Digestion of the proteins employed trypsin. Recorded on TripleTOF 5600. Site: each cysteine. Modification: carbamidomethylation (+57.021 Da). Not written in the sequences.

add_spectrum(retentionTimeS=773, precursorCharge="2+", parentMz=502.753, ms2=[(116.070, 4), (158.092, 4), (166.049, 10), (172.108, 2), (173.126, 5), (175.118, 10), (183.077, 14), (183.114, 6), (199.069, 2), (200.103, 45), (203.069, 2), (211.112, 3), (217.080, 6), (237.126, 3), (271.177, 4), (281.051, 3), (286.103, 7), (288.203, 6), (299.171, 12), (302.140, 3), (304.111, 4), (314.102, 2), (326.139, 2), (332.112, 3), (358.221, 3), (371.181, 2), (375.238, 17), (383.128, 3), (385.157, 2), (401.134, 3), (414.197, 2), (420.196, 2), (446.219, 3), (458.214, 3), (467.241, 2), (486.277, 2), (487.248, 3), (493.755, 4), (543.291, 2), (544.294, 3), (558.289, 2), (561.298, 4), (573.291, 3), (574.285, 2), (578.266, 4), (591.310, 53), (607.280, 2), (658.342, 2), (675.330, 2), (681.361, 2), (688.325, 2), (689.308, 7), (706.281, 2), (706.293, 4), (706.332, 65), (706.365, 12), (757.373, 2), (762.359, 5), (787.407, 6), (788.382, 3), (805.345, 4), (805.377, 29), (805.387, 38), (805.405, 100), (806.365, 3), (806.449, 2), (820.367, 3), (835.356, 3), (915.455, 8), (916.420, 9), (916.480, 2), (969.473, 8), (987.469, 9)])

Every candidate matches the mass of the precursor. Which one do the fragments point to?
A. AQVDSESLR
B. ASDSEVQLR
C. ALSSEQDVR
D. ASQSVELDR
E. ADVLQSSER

AQVDSESLR, candidate A. Matching the b and y ions to the spectrum gives 10 for A, 3 for B, 3 for C, 2 for D and 2 for E.

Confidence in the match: confident, 99%
Annotated peaks:
y1-NH3	158.092
a2	172.108
y1	175.118
b2-NH3	183.077
SE-H2O internal	199.069
b2	200.103
DS internal	203.069
SE internal	217.080
a3	271.177
SES-H2O internal	286.103
y2	288.203
b3	299.171
VDS internal	302.140
SES internal	304.111
DSE-H2O internal	314.102
DSE internal	332.112
y3	375.238
b4	414.197
y8++	467.241
y4-NH3	487.248
precursor-H2O++	493.755
y5-H2O	573.291
y5-NH3	574.285
y5	591.310
y6-H2O	688.325
y6-NH3	689.308
y6	706.332
y7-NH3	788.382
y7	805.405
y8-H2O	915.455